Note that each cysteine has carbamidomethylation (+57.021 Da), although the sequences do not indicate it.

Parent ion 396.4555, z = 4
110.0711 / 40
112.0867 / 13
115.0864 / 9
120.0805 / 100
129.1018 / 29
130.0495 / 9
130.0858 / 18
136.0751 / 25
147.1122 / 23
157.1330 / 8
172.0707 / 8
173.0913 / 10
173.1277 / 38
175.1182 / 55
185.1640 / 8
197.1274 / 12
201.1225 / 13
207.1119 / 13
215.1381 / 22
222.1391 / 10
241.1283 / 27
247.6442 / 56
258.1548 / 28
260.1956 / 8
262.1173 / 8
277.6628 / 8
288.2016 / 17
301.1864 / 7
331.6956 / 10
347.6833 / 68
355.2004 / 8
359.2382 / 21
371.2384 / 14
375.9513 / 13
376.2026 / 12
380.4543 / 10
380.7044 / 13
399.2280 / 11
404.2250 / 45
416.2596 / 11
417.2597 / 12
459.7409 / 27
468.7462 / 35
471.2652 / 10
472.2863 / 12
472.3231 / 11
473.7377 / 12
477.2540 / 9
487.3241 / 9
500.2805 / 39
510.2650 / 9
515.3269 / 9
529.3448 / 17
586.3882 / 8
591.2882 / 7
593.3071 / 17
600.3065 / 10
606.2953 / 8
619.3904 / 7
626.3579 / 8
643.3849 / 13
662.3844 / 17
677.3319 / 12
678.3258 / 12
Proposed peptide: TRLEM[Oxidation]EIAEYRR - firm
Precursor error: -0.3 ppm; Backbone bonds with an ion: 8 of 11; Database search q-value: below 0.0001; Observed mass: 1581.793 Da
Peak annotations: 175.12 (y1); 247.64 (y3(2+)); 347.68 (y5(2+)); 404.23 (y6(2+)); 468.75 (y7(2+)); 258.15 (b2); 371.24 (b3); 500.28 (b4); 477.25 (y3-17); 606.30 (y4-17); 677.33 (y5-17); 459.74 (y7-18(2+)); 241.13 (b2-17); 472.29 (a4); 380.45 (prec-64(4+)); 112.09 (immonium R-17); 136.08 (immonium Y); 380.70 (prec-64(4+) isotope)
Looks chimeric with: GRGSLEVLNLK, 3+, precursor 395.90. Ions: 147.11 (y1); 260.20 (y2); 471.27 (b5); 487.32 (y4); 586.39 (y5); 600.31 (b6)

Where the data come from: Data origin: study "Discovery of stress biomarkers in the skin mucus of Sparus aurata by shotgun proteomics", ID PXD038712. The sample was prepared from Sparus aurata. Experimental condition: material: skin mucus; treatment: hypoxia. Digestion was done with trypsin. What were the spectra measured on? Q Exactive.